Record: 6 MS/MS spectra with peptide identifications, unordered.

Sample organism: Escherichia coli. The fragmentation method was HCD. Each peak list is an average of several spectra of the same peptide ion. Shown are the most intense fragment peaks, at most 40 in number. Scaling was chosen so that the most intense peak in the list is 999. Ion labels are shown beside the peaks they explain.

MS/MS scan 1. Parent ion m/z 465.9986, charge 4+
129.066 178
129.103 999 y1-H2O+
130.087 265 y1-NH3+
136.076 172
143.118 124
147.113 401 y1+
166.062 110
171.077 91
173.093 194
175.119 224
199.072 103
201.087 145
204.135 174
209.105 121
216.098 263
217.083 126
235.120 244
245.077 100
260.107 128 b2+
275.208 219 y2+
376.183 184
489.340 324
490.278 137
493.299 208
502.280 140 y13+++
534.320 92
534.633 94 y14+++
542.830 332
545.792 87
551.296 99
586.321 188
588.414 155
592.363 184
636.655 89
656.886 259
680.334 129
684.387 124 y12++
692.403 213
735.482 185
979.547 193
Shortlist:
- VC[Carbamidomethyl]PHSFLHGHALVMKK, 90%
Calculated mass: 1859.9651 Da; Explained intensity: 30%; Organism: Escherichia coli

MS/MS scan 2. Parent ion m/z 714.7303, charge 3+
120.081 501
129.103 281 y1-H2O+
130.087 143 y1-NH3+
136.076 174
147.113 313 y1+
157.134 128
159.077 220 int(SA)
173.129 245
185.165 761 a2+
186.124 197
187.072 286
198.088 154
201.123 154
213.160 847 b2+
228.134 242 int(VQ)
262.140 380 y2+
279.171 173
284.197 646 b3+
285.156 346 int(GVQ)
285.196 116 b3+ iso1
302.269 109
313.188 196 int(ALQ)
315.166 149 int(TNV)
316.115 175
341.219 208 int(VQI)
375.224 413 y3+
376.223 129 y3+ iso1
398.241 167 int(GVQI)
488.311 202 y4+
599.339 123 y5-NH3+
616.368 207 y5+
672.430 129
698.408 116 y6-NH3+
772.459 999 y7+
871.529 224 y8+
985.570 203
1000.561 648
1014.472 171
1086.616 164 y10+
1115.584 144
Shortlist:
- VLALQSSAAGSATNVGVQILDK, 99%
Calculated mass: 2141.1692 Da; Explained intensity: 68%

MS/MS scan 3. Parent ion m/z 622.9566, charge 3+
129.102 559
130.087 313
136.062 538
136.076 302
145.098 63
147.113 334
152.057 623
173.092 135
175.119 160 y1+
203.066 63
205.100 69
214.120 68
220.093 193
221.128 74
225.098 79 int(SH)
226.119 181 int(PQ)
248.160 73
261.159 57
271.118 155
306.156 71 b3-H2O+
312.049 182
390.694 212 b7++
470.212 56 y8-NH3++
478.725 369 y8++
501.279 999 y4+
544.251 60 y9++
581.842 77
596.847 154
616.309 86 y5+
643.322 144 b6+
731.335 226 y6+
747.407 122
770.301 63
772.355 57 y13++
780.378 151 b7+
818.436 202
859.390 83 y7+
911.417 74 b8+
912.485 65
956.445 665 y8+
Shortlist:
- VSHTFAHMPQDDPQTR, 99%
Calculated mass: 1865.8479 Da; Explained intensity: 45%; Organism: Escherichia coli

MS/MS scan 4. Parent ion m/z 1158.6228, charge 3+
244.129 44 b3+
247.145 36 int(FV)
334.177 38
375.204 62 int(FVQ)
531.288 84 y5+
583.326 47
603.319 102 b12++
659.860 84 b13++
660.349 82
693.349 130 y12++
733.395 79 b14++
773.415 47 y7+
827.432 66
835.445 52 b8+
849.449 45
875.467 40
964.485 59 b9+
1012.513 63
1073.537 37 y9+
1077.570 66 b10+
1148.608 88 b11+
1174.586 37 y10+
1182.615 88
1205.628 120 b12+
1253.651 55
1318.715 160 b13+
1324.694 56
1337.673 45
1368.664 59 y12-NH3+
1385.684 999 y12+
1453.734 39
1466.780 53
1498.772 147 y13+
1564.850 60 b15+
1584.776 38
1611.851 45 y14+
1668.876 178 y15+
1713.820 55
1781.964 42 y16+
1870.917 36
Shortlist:
- VSGNIHNIELAGIFVQIGLLPNTNWLEGAVER, 99%
Calculated mass: 3472.8467 Da; Explained intensity: 77%

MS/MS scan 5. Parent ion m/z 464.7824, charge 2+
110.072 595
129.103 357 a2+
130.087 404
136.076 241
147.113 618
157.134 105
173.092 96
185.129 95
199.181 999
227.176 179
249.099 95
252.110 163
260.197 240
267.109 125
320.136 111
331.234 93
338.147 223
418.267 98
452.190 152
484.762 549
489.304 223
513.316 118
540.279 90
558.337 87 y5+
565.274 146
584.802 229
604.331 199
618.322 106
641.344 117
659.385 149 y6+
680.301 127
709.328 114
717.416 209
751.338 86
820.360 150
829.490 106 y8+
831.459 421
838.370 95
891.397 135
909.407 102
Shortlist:
- VGLTAAQLR, 90%
Calculated mass: 927.5502 Da; Explained intensity: 8%

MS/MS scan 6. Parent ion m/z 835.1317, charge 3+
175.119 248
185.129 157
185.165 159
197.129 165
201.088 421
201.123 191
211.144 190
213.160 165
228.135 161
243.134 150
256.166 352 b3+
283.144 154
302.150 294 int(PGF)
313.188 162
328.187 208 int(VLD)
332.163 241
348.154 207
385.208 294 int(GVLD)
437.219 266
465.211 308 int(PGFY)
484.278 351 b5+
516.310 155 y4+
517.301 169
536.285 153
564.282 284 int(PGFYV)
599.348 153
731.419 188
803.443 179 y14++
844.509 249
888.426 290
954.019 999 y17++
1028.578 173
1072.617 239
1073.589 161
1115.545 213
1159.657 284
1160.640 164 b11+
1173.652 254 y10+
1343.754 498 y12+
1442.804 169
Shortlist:
- VGVLDIPGFYVGLTDDVKVQLQK, 90%
Calculated mass: 2502.3734 Da; Explained intensity: 44%; Organism: Escherichia coli